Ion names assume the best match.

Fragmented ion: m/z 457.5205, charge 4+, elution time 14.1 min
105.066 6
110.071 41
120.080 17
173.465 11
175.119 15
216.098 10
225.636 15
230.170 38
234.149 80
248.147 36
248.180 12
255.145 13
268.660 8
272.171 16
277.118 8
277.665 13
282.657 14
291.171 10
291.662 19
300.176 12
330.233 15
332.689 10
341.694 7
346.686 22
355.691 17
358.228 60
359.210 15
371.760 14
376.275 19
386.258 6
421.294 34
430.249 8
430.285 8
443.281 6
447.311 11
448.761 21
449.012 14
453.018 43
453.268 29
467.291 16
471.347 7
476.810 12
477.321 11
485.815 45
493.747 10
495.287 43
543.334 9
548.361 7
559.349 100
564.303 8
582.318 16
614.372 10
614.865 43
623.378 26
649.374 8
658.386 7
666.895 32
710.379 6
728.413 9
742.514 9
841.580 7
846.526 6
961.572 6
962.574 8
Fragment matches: {"110.071": "imm H", "120.080": "imm F", "175.119": "y1", "216.098": "int SQ", "230.170": "intact tag", "248.147": "b2^2", "255.145": "y2-NH3", "272.171": "y2", "277.118": "int FE", "282.657": "b3-H2O^2", "291.662": "b3^2", "330.233": "a1", "346.686": "b4-H2O^2", "355.691": "b4^2", "358.228": "b1", "371.760": "y4^2", "421.294": "y5^2", "453.018": "parent-H2O^4", "453.268": "parent-NH3^4", "467.291": "a2", "471.347": "int LK[TMT6plex]", "476.810": "y6-H2O^2", "485.815": "y6^2", "493.747": "b6^2", "495.287": "b2", "559.349": "y7^2", "564.303": "b3-H2O", "582.318": "b3", "614.372": "y8-H2O^2", "614.865": "y8-NH3^2", "623.378": "y8^2", "658.386": "y9-NH3^2", "666.895": "y9^2", "710.379": "b4", "742.514": "y4", "841.580": "y5"}
Possible peptides: {"[TMT6plex]-QHSQFEVLK[TMT6plex]PR": "99%"}
PTMs: a TMT 6/10/11-plex tag on the N-terminus and a TMT 6/10/11-plex tag on K9
Elemental formula: C77[13C]8H137N21[15N]2O21
Calculated monoisotopic mass: 1826.0568 Da
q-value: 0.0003
Protein match: Eukaryotic translation initiation factor 3 subunit M (CTHT_0054340, G0SBP8)
Position in protein: 294-304
Protein's organism: Chaetomium thermophilum
Measured neutral mass: 1826.053 Da
Residues the ladder does not order: L8-K9

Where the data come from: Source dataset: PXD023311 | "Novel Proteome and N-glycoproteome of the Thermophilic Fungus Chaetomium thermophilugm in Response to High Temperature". Organism(s): Thermochaetoides thermophila. enzyme=trypsin. Peptides were fragmented with HCD and the spectra were recorded on Q Exactive Plus.